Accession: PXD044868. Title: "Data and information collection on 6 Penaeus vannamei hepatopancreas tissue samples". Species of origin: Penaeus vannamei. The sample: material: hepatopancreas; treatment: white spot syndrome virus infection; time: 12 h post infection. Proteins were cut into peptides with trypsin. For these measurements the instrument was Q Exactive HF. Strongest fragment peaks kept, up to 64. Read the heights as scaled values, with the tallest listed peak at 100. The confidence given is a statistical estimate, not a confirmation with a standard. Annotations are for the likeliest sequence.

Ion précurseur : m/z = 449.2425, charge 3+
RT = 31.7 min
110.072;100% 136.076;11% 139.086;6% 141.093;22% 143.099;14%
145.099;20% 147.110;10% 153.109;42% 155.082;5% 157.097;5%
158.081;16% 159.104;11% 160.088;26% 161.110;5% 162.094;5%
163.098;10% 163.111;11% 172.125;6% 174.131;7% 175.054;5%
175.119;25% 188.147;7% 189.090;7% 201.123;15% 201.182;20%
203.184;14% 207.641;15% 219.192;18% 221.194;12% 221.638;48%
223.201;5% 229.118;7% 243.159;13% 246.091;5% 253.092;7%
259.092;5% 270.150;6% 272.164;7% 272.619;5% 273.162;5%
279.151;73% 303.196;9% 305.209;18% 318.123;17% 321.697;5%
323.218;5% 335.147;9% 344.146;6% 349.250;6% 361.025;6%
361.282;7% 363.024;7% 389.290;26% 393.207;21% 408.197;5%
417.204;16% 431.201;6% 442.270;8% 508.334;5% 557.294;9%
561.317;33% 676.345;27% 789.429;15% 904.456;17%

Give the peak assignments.
- y1 +R, 175.119
- y2 +C(+57.02), 335.147
- y4 +LI, 561.317
- y5 +D, 676.345
- y6 +L, 789.429
- y7 +D, 904.456
- b1 +(+304.21)-H, 442.270
- b1++, 221.638
- b2 +D, 557.294
- b2++, 279.151
- b4++ +LD, 393.207
- y2-NH3, 318.123
- y3-NH3, 431.201
- b2-H2O++, 270.150
- int DL-CO, 201.123
- int DL, 229.118
- int DLD, 344.146
- imm H, 110.072
- cleaved tag, 305.209

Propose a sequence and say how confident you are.
(+304.21)-HDLDLIC(+57.02)R [99%]

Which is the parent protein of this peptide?
Protein phosphatase (C7M84_016792, A0A3R7LV41), residues 54 to 61 (other genes whose proteins hold it: 1).

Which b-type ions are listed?
b1, b2 and b4.

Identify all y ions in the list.
y1, y2, y4, y5, y6 and y7.